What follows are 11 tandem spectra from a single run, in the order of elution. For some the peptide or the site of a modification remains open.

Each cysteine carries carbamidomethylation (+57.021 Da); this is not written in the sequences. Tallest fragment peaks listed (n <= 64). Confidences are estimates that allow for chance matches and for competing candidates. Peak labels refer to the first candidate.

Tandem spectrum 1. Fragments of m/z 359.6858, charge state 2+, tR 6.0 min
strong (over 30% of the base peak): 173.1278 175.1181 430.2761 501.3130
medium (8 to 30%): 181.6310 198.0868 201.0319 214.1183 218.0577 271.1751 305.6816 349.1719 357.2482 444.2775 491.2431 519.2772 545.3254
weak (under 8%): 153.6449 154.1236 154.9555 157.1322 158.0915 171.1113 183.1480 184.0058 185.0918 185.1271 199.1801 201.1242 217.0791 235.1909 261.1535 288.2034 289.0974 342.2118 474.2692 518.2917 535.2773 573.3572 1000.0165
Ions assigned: [(501.3130, "y5"), (430.2761, "y4"), (175.1181, "y1"), (218.0577, "b2"), (271.1751, "y2-NH3"), (214.1183, "int. AAA"), (158.0915, "y1-NH3"), (185.1271, "int. AL"), (288.2034, "y2"), (157.1322, "int. AL-CO"), (342.2118, "y3-NH3"), (289.0974, "b3")]
Rank 1: GCAAALR
ID confidence: tentative
Could also be: nothing close

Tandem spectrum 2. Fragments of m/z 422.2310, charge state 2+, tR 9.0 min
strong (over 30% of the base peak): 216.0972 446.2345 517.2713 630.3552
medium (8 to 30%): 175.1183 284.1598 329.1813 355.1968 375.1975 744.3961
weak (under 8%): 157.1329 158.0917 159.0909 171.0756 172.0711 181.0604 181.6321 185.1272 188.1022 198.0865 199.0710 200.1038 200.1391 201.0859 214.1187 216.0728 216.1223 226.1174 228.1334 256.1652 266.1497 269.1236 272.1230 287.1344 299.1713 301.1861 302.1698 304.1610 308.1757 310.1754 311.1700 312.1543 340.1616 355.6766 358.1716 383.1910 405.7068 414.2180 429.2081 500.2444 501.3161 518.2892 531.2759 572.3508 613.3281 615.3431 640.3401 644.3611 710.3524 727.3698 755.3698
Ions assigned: none made
Rank 1: unidentified
Seems to contain ions of: TNLAAAER (2+), giving y1 175.1183, b2 216.0972, y2 304.1610, b3 329.1813, y3 375.1975, y4 446.2345, y5 517.2713, y6 630.3552, y7 744.3961

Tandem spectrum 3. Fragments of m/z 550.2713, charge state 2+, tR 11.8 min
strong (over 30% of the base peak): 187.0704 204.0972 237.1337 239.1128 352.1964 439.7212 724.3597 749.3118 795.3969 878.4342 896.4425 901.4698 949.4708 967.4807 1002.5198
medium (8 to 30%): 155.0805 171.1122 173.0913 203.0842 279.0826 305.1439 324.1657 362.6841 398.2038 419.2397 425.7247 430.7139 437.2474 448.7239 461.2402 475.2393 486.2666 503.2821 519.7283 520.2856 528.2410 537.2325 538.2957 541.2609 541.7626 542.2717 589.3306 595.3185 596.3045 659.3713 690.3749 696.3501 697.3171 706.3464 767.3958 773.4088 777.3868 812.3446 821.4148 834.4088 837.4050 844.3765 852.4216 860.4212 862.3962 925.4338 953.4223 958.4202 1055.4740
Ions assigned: none made
Rank 1: no peptide assigned

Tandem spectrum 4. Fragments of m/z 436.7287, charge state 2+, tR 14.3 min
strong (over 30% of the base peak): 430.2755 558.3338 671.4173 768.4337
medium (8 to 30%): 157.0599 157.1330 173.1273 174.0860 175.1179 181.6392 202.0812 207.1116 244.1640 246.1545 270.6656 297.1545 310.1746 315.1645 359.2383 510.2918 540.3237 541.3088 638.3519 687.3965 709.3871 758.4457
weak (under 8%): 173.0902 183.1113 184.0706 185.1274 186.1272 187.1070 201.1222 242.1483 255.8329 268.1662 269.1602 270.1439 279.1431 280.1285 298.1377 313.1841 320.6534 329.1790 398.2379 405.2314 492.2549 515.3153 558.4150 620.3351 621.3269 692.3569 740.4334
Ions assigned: [(709.3871, "y6"), (207.1116, "a2"), (510.2918, "y4"), (638.3519, "y5"), (310.1746, "y2"), (621.3269, "y5-NH3"), (620.3351, "y5-H2O"), (692.3569, "y6-NH3")]
Rank 1: YAQSLYK
ID confidence: fairly confident
Could also be: nothing close
Modified residues: none
Elemental formula: C41H61N9O12
Cleavages seen: 4 of 6
Protein's organism: Saccharomyces cerevisiae
Apparently also in the isolation window: NSIQAIAR (2+), giving y1 175.1179, b2 202.0812, y2 246.1545, b3 315.1645, y3 359.2383, y4 430.2755, y5 558.3338, y6 671.4173

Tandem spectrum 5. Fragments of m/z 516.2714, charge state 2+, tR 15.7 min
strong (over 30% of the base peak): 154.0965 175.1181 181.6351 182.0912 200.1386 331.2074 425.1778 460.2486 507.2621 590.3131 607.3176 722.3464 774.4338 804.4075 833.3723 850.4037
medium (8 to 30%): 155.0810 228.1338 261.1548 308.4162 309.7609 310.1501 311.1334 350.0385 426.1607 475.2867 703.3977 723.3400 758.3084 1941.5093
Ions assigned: [(507.2621, "p-H2O 2+"), (590.3131, "y5"), (774.4338, "y7"), (475.2867, "y4"), (261.1548, "y2"), (311.1334, "b3-H2O"), (703.3977, "y6")]
Rank 1: QEAIDTLNK
ID confidence: fairly confident
Could also be: nothing close
Modified residues: none
Elemental formula: C43H74N12O17
Cleavages seen: 5 of 8
Protein's organism: Saccharomyces cerevisiae

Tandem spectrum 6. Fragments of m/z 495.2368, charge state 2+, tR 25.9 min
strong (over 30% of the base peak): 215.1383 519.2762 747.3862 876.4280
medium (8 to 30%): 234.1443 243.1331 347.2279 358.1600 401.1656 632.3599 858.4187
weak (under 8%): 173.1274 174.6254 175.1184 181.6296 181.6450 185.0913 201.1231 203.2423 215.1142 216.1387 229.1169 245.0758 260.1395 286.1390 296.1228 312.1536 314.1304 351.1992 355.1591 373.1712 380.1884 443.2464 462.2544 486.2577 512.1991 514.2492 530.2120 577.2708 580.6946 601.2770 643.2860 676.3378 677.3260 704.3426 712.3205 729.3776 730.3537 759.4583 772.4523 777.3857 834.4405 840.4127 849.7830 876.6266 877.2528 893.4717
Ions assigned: [(577.2708, "y4"), (777.3857, "y6"), (676.3378, "y5"), (286.1390, "a3"), (296.1228, "b3-H2O"), (175.1184, "y1"), (314.1304, "b3"), (380.1884, "y6-H2O 2+"), (185.0913, "a2")]
Rank 1: DPTVSWER
ID confidence: leaning
Could also be: nothing close

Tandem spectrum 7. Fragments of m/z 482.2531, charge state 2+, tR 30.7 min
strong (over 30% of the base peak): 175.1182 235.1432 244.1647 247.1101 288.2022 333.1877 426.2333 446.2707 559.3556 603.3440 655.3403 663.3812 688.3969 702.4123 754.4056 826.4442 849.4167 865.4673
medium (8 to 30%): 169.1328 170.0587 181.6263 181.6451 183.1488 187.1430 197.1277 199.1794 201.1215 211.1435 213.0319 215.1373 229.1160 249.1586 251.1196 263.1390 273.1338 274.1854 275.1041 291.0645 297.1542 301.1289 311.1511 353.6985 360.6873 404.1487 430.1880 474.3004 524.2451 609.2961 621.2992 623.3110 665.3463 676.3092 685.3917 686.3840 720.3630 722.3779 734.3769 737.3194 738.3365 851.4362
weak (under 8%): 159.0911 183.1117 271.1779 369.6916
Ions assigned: [(288.2022, "y2"), (663.3812, "y5"), (826.4442, "y6"), (175.1182, "y1"), (273.1338, "a2"), (301.1289, "b2"), (430.1880, "b3-H2O"), (676.3092, "b5"), (271.1779, "y2-NH3")]
Rank 1: HYFIDIR
ID confidence: tentative
Could also be: nothing close

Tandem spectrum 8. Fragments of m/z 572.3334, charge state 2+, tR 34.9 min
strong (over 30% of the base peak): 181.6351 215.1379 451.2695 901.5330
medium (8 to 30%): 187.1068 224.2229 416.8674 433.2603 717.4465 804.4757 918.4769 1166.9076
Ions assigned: [(451.2695, "y9 2+"), (901.5330, "y9"), (215.1379, "a2"), (187.1068, "int. SV"), (804.4757, "y8"), (717.4465, "y7")]
Rank 1: LEPSTIASVVK
ID confidence: fairly confident
Could also be: nothing close
Modified residues: none
Elemental formula: C51H90N12O17
Cleavages seen: 3 of 10
Protein's organism: Saccharomyces cerevisiae

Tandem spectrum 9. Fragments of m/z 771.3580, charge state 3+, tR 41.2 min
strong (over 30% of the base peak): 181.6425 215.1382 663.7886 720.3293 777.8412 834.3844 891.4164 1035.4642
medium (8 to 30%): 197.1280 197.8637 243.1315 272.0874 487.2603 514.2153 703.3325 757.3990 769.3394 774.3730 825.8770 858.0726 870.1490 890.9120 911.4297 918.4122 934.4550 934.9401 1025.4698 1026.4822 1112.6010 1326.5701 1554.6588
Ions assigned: none made
Rank 1: no reliable match

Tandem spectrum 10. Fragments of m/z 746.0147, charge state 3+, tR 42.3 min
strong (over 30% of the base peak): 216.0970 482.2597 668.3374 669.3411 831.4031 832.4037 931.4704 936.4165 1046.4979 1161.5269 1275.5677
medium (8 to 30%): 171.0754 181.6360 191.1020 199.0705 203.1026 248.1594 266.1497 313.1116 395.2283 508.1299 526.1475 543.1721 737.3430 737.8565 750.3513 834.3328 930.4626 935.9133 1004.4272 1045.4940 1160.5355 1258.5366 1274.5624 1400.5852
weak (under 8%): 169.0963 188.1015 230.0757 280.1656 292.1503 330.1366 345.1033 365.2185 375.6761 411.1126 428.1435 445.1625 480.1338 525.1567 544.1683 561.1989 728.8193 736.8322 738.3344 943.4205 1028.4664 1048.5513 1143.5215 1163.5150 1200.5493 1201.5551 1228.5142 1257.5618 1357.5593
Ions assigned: none made
Rank 1: no peptide assigned
Seems to contain ions of: TNNDDVYWSFTK (2+), giving b2 216.0970, y2 248.1594, y3 395.2283, y4 482.2597, y5 668.3374, y6 831.4031, y8 1045.4940, y10 1274.5624

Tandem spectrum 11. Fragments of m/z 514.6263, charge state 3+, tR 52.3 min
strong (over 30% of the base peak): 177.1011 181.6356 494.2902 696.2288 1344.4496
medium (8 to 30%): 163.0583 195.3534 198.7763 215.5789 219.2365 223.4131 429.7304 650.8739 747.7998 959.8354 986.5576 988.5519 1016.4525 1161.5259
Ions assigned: [(494.2902, "y4"), (986.5576, "y8"), (650.8739, "y11 2+")]
Rank 1: LQSNILEHLLYAK
ID confidence: leaning
Could also be: nothing close

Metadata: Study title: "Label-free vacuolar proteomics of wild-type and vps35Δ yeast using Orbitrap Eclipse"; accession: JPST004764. Sample origin: Saccharomyces cerevisiae. Recorded for this sample: strain: BY4741; material: isolated vacuoles; genotype: vps35 deletion; time: stationary phase. The protease here was trypsin. Instrument: Orbitrap Eclipse; fragmentation: HCD.